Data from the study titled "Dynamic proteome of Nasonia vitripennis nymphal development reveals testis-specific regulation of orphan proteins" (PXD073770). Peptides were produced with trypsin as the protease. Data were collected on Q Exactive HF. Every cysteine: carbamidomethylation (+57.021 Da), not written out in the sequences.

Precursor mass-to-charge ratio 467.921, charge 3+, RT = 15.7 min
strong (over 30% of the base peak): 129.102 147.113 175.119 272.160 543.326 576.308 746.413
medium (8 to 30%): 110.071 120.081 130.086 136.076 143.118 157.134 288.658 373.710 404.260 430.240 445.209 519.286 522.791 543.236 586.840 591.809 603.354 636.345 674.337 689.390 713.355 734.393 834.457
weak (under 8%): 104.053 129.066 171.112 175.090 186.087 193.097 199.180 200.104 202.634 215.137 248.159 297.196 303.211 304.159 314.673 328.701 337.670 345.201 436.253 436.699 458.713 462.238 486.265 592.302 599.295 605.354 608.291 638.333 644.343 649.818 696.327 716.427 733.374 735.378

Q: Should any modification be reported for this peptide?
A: No, none to report.

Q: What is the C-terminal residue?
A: The residue is arginine (R).

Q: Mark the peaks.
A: 175.119 -> y1 +R, 303.211 -> y2 +K, 404.260 -> y3 +T, 202.634 -> y3(2+), 519.286 -> y4 +D, 576.308 -> y5 +G, 288.658 -> y5(2+), 689.390 -> y6 +L, 345.201 -> y6(2+), 746.413 -> y7 +G, 373.710 -> y7(2+), 522.791 -> y10(2+) +GQL, 586.840 -> y11(2+) +K, 713.355 -> b7, 696.327 -> b7-NH3, 462.238 -> precursor-NH3(3+)

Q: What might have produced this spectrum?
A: NDKGQLGLGDTKR
ID confidence: 99%

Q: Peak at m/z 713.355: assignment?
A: m/z 713.355 is identified as b7, representing the first 7 residues (NDKGQLG), charge 1+.